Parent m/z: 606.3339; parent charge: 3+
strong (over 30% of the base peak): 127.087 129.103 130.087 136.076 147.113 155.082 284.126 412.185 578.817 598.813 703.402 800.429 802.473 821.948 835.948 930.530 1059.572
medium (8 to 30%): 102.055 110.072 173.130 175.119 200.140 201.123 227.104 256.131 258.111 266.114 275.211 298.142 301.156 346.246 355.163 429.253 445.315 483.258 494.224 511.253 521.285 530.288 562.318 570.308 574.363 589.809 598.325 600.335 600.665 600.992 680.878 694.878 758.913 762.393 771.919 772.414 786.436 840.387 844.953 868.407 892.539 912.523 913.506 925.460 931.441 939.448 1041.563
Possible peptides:
  RVTAGYGGYPRPLPGGAK - 90%
Calculated monoisotopic mass: 1815.9744 Da
Error: +3.0 ppm
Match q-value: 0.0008
Precursor neutral mass: 1815.980 Da
Residues the ladder does not order: R1-G8, P10-R11, P12-L13, P14-G15
Peak assignments: {"y1": 147.113, "y5": 429.253, "y9": 892.539, "b8": 762.393, "b9": 925.460, "b11++": 589.809, "b13++": 694.878, "b15++": 771.919, "b16++": 800.429, "b17++": 835.948, "y1-H2O": 129.103, "y1-NH3": 130.087, "y2-H2O": 200.140, "y2-NH3": 201.123, "y16-H2O++": 772.414, "y17-H2O++": 821.948, "precursor-H2O+++": 600.335, "precursor-NH3+++": 600.665, "imm(Y)": 136.076}

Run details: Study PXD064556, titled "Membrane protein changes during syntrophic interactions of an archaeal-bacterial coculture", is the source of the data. Species listed for the study: Nitratidesulfovibrio vulgaris str. Hildenborough and Methanococcus maripaludis S2. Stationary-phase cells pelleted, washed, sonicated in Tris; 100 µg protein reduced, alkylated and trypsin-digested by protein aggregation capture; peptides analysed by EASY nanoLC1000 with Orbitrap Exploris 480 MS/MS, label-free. Sample details: material: whole cells; medium: CCMA medium, anaerobic, 37 °C; time: stationary phase. Cleaved with trypsin. These are HCD spectra acquired on Orbitrap Exploris 480.